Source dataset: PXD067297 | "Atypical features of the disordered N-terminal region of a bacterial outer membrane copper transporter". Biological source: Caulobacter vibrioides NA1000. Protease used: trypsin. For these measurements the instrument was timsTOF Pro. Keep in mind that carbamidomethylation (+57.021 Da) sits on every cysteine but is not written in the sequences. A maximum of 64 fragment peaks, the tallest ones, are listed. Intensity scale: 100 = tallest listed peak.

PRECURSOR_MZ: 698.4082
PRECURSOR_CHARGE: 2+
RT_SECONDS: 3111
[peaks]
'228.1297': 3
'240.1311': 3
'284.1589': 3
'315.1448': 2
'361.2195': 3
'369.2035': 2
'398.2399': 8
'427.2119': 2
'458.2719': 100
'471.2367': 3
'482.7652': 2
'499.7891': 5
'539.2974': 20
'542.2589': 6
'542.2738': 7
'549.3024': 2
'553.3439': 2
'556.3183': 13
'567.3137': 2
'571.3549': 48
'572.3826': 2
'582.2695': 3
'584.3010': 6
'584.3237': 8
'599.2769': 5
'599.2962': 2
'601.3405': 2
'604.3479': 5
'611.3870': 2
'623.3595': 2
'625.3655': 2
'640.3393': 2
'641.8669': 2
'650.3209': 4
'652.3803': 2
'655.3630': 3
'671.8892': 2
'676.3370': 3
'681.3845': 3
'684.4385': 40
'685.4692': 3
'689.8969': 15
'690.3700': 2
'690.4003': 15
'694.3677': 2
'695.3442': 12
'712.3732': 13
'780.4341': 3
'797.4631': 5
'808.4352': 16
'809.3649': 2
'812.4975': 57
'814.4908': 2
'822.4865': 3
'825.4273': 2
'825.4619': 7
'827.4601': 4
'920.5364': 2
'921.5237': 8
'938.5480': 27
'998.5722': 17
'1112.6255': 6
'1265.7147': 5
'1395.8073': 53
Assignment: LGLNWQIIPSVR (possible, 50%) or IGLNWQIIPSVR (possible, 50%)
I/L variants: identical fragment masses.
Interpreted peaks under the best match: 284.1589 int PSV, 315.1448 int WQ, 361.2195 y3, 398.2399 b4, 458.2719 y4, 471.2367 int GLNW, 499.7891 y8++, 542.2738 int LNWQ, 553.3439 y5-H2O, 571.3549 y5, 584.3237 b5, 604.3479 y10-H2O++, 641.8669 y11++, 684.4385 y6, 689.8969 prec-NH3++, 690.4003 prec-NH3++ isotope, 694.3677 b6-H2O, 695.3442 b6-NH3, 712.3732 b6, 797.4631 a7, 808.4352 b7-NH3, 812.4975 y7, 825.4619 b7, 920.5364 b8-H2O, 921.5237 b8-NH3, 938.5480 b8, 998.5722 y8, 1112.6255 y9, 1265.7147 y11-NH3, 1395.8073 prec